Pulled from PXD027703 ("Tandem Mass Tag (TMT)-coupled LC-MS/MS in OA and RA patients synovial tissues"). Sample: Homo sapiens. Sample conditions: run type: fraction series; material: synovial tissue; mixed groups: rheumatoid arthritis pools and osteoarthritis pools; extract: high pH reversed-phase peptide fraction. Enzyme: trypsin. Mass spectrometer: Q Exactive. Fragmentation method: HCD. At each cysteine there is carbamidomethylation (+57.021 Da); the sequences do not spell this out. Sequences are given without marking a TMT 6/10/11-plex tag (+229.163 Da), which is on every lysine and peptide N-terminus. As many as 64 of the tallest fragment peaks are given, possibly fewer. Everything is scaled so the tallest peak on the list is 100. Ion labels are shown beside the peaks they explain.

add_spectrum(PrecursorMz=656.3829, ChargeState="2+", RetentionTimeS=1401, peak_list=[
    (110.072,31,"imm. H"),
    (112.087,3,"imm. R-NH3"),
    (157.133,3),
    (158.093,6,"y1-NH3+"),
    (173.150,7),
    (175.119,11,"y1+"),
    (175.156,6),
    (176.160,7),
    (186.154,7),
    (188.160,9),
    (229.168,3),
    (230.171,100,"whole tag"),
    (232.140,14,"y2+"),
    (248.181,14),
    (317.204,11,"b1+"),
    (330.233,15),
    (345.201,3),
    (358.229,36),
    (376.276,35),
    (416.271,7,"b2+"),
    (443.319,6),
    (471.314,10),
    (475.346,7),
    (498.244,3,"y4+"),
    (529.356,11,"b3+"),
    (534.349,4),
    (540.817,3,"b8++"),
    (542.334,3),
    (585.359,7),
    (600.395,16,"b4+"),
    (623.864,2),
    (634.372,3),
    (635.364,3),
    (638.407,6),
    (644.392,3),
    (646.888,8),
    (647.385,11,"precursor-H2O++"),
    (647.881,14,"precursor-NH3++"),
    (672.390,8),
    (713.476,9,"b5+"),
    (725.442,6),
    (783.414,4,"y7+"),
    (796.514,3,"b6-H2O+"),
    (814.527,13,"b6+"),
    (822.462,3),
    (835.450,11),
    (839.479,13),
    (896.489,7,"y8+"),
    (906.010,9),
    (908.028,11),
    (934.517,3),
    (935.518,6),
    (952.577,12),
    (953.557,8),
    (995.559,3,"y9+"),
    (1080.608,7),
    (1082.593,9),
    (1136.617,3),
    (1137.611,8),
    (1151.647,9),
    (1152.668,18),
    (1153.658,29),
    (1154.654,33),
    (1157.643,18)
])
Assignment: SVLALTHEGR
Confidence: 99%
Mods: only the fixed ones
Formula: C54[13C]4H99N16[15N]O17
Calculated mass: 1310.7509 Da
Error: +0.2 ppm
Intensity explained: 39%
Backbone bonds with an ion: 8 of 9
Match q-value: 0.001
Protein: Prostaglandin F2 receptor negative regulator (PTGFRN, Q9P2B2)
Protein positions: 195-204
Another precursor seems to contribute: QINSYVK, 2+, precursor 655.40. Ions: 376.276 = y1+; 471.314 = b2+; 475.346 = y2+; 585.359 = b3+; 638.407 = y3+; 672.390 = b4+; 725.442 = y4+; 835.450 = b5+; 839.479 = y5+; 934.517 = b6+